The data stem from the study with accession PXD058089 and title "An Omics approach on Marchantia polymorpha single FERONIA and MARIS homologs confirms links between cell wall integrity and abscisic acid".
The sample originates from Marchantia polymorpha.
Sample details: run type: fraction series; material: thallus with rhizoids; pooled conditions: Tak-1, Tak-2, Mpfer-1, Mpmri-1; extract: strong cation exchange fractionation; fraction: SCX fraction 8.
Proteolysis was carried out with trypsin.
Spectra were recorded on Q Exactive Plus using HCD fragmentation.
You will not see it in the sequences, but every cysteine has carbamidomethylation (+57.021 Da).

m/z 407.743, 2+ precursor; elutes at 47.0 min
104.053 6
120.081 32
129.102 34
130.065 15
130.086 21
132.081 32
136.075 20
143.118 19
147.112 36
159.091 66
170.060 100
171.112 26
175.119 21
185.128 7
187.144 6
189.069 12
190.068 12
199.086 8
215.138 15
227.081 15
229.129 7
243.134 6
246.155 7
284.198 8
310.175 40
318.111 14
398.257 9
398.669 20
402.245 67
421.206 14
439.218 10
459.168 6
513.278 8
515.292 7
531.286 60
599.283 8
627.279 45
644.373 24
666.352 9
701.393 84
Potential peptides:
1) LGLEGVAR (very high)
Mods: none
Share of listed intensity explained: 35%
Bonds covered: 6 of 7
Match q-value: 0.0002
Order not shown by the fragments: G5-V6
Annotated peaks: 143.118 a2, 171.112 b2, 175.119 y1, 229.129 y2-NH3, 246.155 y2, 284.198 b3, 402.245 y4, 513.278 y5-H2O, 531.286 y5, 644.373 y6, 701.393 y7